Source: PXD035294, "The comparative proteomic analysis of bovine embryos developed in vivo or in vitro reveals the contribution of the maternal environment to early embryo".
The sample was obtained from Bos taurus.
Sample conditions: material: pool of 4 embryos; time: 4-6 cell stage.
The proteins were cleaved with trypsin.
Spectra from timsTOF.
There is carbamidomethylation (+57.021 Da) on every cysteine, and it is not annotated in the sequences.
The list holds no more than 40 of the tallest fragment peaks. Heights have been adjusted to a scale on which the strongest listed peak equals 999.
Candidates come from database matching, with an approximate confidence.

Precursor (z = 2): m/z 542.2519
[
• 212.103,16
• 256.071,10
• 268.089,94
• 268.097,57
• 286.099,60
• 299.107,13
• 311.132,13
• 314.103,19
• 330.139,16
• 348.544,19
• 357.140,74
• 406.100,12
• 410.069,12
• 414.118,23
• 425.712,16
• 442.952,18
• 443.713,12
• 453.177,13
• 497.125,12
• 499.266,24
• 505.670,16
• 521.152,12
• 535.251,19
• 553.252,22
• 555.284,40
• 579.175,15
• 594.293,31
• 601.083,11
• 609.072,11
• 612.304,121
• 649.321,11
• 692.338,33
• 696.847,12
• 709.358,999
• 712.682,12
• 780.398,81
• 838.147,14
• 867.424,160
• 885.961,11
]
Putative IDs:
#1 DTSAPGGPPER 99%
Modifications: none
Elemental formula: C44H70N14O18
Monoisotopic mass: 1082.4993 Da
Intensity explained: 75%
From protein: Endoplasmic reticulum junction formation protein lunapark (LNPK, F6RBJ1)
Position in protein: 200-210
Organism: Bos taurus
Measured neutral mass: 1082.489 Da
Residues whose order the peaks leave open: D1-T2, G7-R11
Ions assigned: {"555.28": "y5", "612.30": "y6", "709.36": "y7", "780.40": "y8", "867.42": "y9", "594.29": "y6-H2O", "692.34": "y7-NH3", "286.10": "b3-H2O", "357.14": "b4-H2O", "212.10": "int. PGG"}